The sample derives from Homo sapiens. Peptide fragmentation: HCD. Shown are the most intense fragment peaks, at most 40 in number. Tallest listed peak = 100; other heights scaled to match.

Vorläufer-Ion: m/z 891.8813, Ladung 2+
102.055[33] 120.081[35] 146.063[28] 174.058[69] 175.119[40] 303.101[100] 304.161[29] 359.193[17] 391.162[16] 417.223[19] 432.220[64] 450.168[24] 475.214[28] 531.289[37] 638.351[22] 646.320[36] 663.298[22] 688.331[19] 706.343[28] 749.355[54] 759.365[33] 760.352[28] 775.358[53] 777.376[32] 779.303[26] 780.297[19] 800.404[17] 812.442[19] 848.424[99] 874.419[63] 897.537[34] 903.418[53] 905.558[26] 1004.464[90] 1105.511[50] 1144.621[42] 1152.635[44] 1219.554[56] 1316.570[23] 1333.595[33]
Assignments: 303.101 (b2), 1004.464 (y8), 174.058 (b1), 432.220 (y3), 1219.554 (y10), 775.358 (y6), 903.418 (y7), 1105.511 (y9), 175.119 (y1), 531.289 (y4), 646.320 (y5), 120.081 (immonium F), 1333.595 (y11), 102.055 (immonium E), 304.161 (y2), 146.063 (a1), 779.303 (b6), 450.168 (b3), 1316.570 (y11-NH3), 391.162 (internal EFN)
Candidate: [+42.0106]-MEFNNTTQEDVQER (99%)
Formula: C72H111N21O30S; Monoisotopic mass: 1781.7526 Da; Mass error: -2.6 ppm; Share of listed intensity explained: 57%; Bond coverage: 13 of 13; Protein match: Golgin subfamily B member 1 (GOLGB1, Q14789); Location: 40-53; Organism: Homo sapiens; Precursor neutral mass: 1781.748 Da; Order not fixed by the main ion series: none